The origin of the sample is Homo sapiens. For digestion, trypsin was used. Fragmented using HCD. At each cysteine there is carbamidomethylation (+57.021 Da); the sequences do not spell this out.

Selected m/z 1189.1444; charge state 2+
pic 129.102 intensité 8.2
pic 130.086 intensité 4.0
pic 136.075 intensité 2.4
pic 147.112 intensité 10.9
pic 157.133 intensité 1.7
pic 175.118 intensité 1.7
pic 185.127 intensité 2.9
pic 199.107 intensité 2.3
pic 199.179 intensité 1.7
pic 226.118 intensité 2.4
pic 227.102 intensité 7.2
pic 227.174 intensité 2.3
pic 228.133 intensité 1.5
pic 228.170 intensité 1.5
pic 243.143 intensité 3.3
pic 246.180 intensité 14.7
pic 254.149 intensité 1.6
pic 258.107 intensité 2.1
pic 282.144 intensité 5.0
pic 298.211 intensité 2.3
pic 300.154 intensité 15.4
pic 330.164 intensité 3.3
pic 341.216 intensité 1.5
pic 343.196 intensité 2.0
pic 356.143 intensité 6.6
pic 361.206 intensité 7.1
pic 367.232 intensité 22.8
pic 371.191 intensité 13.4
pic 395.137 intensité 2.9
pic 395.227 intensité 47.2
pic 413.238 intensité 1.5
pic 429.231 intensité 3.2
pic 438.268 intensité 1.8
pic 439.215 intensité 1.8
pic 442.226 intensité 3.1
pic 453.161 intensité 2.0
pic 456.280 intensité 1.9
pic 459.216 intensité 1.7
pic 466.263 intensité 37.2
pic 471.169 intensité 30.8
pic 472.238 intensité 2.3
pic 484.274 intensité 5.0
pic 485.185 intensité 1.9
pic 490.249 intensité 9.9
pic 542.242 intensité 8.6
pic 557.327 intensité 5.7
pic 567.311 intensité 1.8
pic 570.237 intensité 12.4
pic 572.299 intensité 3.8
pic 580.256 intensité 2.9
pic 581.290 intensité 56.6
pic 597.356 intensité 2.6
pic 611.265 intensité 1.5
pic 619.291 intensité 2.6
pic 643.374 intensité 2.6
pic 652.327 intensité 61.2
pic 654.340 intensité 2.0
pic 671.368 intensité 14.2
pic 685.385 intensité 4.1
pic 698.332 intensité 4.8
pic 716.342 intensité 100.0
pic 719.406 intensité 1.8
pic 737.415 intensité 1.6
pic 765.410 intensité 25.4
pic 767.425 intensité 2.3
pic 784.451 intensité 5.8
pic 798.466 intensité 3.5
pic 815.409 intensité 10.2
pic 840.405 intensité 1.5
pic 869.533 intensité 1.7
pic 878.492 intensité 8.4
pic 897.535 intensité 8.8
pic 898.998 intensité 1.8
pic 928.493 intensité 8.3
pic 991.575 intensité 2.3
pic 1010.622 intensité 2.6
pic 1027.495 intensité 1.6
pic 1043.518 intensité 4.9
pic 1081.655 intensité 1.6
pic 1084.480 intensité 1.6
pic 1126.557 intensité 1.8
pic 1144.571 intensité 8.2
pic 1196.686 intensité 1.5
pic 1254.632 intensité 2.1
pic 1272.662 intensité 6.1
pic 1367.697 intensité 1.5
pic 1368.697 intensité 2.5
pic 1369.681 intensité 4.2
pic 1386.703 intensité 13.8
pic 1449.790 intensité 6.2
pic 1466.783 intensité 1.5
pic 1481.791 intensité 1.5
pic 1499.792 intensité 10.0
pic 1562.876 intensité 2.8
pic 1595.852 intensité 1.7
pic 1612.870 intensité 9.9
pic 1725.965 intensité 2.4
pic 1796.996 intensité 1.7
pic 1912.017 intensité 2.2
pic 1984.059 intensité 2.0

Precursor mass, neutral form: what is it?
Computed: 2376.274 Da. Method: (m/z − 1.00728) × 2.

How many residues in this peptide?
Residues: 22.

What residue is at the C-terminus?
K, that is, lysine.

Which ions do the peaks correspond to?
129.10 [y1-H2O], 130.09 [y1-NH3], 147.11 [y1], 157.13 [internal-AL-CO], 185.13 [internal-AL], 199.11 [internal-PE-CO], 199.18 [internal-IL-CO], 227.10 [internal-PE], 227.17 [internal-IL], 228.13 [internal-IN], 228.17 [y2-H2O], 243.14 [internal-NK], 246.18 [y2], 254.15 [a3], 258.11 [internal-ADA], 282.14 [b3], 298.21 [internal-AIL], 300.15 [internal-LAD], 330.16 [internal-TDL], 341.22 [internal-LIN], 343.20 [y3-H2O], 356.14 [internal-PEE], 361.21 [y3], 367.23 [a4], 371.19 [internal-ALAD], 395.23 [b4], 413.24 [internal-DAIL], 429.23 [internal-TDLV], 438.27 [a5], 459.22 [internal-NKTD], 466.26 [b5], 471.17 [internal-PEED], 472.24 [y4-H2O], 490.25 [y4], 570.24 [internal-PEEDV], 581.29 [b6], 619.29 [y5], 652.33 [b7], 698.33 [y6-H2O], 716.34 [y6], 737.42 [a8], 765.41 [b8], 815.41 [y7], 878.49 [b9], 899.00 [y16 2+], 928.49 [y8], 991.58 [b10], 1043.52 [y9], 1126.56 [y10-H2O], 1144.57 [y10], 1272.66 [y11], 1368.70 [y12-H2O], 1369.68 [y12-NH3], 1386.70 [y12], 1449.79 [b14], 1499.79 [y13], 1562.88 [b15], 1595.85 [y14-NH3], 1612.87 [y14], 1725.97 [y15], 1797.00 [y16], 1912.02 [y17]

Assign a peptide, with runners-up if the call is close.
[Gln->pyro-Glu]-QVALADAILINKTDLVPEEDVK (confidence 99%)

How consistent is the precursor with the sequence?
The calculated m/z comes out at 1189.1467, for an error of -1.9 ppm.

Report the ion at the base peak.
The ion observed at m/z 716.342 is y6. It represents the last 6 residues (PEEDVK), charge 1+.

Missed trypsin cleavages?
It contains 1, located after K12.

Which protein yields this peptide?
Zinc-regulated GTPase metalloprotein activator 1A (ZNG1A, Q9BRT8), residues 193 to 214; the same sequence is also encoded elsewhere (other genes: 1).